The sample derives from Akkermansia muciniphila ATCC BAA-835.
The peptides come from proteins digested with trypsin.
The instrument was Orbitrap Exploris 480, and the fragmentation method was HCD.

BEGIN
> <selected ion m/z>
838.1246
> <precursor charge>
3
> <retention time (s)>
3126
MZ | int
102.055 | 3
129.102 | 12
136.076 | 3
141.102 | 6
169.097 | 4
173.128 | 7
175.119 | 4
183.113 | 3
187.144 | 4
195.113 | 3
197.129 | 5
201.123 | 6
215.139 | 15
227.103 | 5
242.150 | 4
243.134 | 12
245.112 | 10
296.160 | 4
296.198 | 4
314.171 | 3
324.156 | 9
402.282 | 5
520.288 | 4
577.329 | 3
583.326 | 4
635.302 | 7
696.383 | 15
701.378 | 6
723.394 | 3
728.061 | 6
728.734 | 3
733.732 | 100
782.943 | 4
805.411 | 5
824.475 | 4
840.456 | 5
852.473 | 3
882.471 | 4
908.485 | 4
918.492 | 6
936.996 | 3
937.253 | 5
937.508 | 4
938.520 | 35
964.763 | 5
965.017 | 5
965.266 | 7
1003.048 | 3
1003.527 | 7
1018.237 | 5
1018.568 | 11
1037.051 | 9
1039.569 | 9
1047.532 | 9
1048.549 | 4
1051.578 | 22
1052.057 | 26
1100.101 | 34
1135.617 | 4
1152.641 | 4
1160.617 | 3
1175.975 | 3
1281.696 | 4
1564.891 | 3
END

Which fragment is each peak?
175.119 y1 +R, 696.383 y6, 824.475 y7 +K, 938.520 y8 +N, 1039.569 y9 +T, 520.288 y9++, 1152.641 y10 +I, 1281.696 y11 +E, 1564.891 y14 +GLL, 782.943 y14++, 840.456 y15++ +D, 1003.048 y18++ +EPV, 1051.578 y19++ +P, 1100.101 y20++ +P, 733.732 y20+++, 1135.617 y21++ +A, 243.134 b2 +EL, 314.171 b3 +A, 937.508 b18++, 296.160 b3-H2O, 1160.617 b22-H2O++, 102.055 a1, 215.139 a2, 324.156 int. PPE, 635.302 int. PPEPVD

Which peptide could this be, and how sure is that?
ELAPPEPVDGLLEITNKGFGFLR
How sure: 0.99